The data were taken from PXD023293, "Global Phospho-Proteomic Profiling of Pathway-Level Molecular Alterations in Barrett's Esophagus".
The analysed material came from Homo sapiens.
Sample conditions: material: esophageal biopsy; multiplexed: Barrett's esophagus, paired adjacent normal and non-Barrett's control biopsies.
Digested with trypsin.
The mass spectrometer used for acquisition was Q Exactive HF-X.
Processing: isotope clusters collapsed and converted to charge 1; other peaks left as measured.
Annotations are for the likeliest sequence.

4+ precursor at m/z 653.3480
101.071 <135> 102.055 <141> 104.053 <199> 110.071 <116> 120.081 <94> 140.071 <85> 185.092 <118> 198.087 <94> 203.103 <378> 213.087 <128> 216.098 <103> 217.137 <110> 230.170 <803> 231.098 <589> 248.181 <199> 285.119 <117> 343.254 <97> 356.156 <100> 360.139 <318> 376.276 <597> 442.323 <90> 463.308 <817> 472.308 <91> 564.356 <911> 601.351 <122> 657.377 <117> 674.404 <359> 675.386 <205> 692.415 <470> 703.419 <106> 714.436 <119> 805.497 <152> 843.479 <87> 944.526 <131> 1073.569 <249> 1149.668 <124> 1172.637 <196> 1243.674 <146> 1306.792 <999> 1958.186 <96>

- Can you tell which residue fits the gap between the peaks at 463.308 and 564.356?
  Taking the difference yields 101.048, in agreement with threonine (T), residue mass 101.048.

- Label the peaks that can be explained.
  101.071,imm(Q)
102.055,imm(E)
104.053,imm(M)
198.087,int NT-H2O
203.103,a2
213.087,b2-H2O
216.098,int NT
230.170,whole tag
231.098,b2
360.139,b3
376.276,y1
463.308,y2
472.308,int NK[+229.1629]
564.356,y3
601.351,int NK[+229.1629]E
674.404,y4-H2O
692.415,y4
714.436,int ELNK[+229.1629]
805.497,y5
944.526,b6
1073.569,b7
1172.637,b8
1243.674,b9

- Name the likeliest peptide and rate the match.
  TEELNK[+229.1629]EVASNTEMIQTSK[+229.1629]
ID confidence: 99%